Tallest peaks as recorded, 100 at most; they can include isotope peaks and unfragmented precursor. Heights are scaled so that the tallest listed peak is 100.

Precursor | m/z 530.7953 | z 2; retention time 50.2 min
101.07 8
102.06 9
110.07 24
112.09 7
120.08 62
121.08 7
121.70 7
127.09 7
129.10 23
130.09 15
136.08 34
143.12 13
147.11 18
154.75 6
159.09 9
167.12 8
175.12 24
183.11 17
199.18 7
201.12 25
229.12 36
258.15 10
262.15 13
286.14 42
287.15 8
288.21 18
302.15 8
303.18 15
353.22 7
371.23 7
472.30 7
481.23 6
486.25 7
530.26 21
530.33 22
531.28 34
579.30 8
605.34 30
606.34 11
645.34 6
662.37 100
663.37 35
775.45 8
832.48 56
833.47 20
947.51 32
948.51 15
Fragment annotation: 175.12: y1+, 262.15: y2+, 605.34: y5+, 303.18: y5++, 662.37: y6+, 775.45: y7+, 832.48: y8+, 947.51: y9+, 229.12: b2+, 286.14: b3+, 645.34: y6-NH3+, 201.12: a2+, 258.15: a3+, 302.15: internal-GPF, 112.09: immonium R-NH3, 120.08: immonium F, 121.08: immonium F M+1, 287.15: b3+ M+1, 606.34: y5+ M+1, 663.37: y6+ M+1, 948.51: y9+ M+1
Proposed peptides: {"LDGLGPFVSR": "99%"}
Modifications: none
Formula: C48H77N13O14
Calculated mass: 1059.5713 Da
Precursor mass error: +4.5 ppm
Bonds covered: 7 of 9
Species: Saccharomyces cerevisiae
Neutral mass: 1059.576 Da
Residues the ladder does not order: P6-V8

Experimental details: In terms of species, the sample is from Saccharomyces cerevisiae. Percoll-gradient purified mitochondria from YPGlyA-grown cells, guanidine lysis, acetone precipitation, tryptic digestion; Evosep One with Orbitrap Exploris 480, DDA positive mode; searches include phosphoadenosine (HKSTY) and phosphorylation variable modifications. Recorded for this sample: material: mitochondria; genotype: fmp40 deletion; method: Orbitrap Exploris 480, DDA positive mode. Protein digestion was performed with trypsin. Fragmentation type: HCD.